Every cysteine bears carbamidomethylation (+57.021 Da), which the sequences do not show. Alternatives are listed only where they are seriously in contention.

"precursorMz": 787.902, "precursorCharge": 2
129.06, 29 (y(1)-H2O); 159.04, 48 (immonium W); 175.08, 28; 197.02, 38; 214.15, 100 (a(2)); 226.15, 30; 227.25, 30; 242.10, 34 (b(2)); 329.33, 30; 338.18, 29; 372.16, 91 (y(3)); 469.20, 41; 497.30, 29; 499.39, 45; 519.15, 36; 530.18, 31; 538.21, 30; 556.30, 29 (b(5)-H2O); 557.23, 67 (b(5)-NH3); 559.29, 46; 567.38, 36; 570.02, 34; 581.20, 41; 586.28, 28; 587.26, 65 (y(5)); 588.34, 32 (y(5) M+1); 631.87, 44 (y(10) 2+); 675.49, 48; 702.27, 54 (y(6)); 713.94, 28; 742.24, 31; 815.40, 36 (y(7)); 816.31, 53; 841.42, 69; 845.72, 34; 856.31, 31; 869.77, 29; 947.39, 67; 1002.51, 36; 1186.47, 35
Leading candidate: QIANFWLDTNPQK
How sure: very strong, 99%
Modified residues: none
Elemental formula: C72H107N19O21
Calculated mass: 1573.7889 Da
Intensity explained: 37%
Bond coverage: 6 of 12
From protein: Methyltransferase type 11 (Tery_3753, Q10Y69)
Neutral mass: 1573.789 Da
Stretches of unproven order: Q1-I2, N4-W6, T9-N10, P11-K13

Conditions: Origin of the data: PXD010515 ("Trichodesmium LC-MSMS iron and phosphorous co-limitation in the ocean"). Sample source (organism): Trichodesmium erythraeum IMS101. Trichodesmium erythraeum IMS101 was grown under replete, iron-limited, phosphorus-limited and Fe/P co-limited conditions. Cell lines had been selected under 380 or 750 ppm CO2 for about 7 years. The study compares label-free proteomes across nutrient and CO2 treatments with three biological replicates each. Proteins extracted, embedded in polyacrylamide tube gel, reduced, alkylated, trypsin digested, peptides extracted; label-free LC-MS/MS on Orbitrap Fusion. Digestion was done with trypsin. Instrument | Orbitrap Fusion. Low-resolution MS/MS; allow 0.5 m/z on fragment masses.